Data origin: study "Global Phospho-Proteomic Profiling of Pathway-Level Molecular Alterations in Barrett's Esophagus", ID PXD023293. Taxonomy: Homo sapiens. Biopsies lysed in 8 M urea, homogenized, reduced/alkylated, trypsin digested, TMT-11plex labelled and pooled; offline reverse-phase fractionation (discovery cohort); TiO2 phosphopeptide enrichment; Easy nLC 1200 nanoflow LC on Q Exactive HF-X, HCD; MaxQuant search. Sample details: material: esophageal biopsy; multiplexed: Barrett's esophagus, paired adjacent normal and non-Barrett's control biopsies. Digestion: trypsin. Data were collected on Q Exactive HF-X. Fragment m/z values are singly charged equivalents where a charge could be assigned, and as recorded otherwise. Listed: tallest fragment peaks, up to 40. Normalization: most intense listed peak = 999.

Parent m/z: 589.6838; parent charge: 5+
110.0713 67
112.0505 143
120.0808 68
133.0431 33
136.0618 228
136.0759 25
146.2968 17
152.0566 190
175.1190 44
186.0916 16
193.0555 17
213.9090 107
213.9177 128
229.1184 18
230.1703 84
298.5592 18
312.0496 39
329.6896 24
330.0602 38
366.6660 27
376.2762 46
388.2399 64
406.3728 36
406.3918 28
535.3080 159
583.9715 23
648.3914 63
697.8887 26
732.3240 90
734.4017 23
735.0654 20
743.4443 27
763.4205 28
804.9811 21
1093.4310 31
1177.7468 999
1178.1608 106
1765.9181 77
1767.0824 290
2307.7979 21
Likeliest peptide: (+229.16)-GTFLDDTGK(+229.16)C(+57.02)VQASNC(+57.02)PC(+57.02)YHR
Posterior probability: 0.90
Monoisotopic mass: 2943.3832 Da | Precursor mass error: -0.2 ppm | Share of listed intensity explained: 22% | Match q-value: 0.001 | Source protein: Mucin-5AC (MUC5AC, P98088) | Taxon: Homo sapiens | Precursor neutral mass: 2943.383 Da
Annotation:
175.1190,y1
732.3240,y5
366.6660,y5(2+)
1093.4310,y8
388.2399,b2
535.3080,b3
648.3914,b4
763.4205,b5
110.0713,imm. H
120.0808,imm. F
133.0431,imm. C(cam)
136.0759,imm. Y
230.1703,whole tag